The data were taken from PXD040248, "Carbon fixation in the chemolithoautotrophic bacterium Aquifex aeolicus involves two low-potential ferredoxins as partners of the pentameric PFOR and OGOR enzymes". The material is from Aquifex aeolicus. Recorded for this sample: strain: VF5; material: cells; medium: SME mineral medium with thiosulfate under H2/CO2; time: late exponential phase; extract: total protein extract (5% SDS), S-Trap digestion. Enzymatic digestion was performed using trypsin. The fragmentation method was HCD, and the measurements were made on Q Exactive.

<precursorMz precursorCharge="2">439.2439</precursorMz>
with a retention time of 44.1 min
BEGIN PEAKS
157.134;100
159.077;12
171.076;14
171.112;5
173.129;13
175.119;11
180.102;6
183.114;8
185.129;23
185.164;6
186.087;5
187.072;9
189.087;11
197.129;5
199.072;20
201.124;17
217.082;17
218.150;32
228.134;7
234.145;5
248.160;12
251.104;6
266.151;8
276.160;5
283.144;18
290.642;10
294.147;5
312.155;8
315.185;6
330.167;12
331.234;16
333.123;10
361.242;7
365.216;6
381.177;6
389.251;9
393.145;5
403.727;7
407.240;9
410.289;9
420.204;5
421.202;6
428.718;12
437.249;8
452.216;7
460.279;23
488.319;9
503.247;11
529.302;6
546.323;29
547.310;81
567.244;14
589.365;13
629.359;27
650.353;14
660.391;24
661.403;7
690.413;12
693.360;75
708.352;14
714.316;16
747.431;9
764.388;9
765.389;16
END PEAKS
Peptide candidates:
* AIM(ox)GQITK (99%)
Modified residues: oxidation on M3; Chemical formula: C37H68N10O12S; Precursor error: -0.7 ppm; Matched intensity: 31%; Bonds covered: 5 of 7; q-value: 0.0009; Protein match: ATP-dependent Clp protease (clpC, O67325); Location: 61-68; Observed mass: 876.473 Da
Assignments:
| m/z | ion |
|---|---|
| 157.134 | a_2 |
| 693.360 | y_6 |
| 546.323 | y_5 |
| 629.359 | y_6-CH4SO |
| 185.129 | b_2 |
| 248.160 | y_2 |
| 333.123 | int M(ox)GQ |
| 403.727 | y_7++ |
| 361.242 | y_3 |
| 529.302 | y_5-NH3 |
Likely co-fragmented peptide: ESLSEIAK [z=2] - b_2 217.082, y_2 218.150, b_3 330.167, y_3 331.234, y_4 460.279, y_5 547.310, y_6 660.391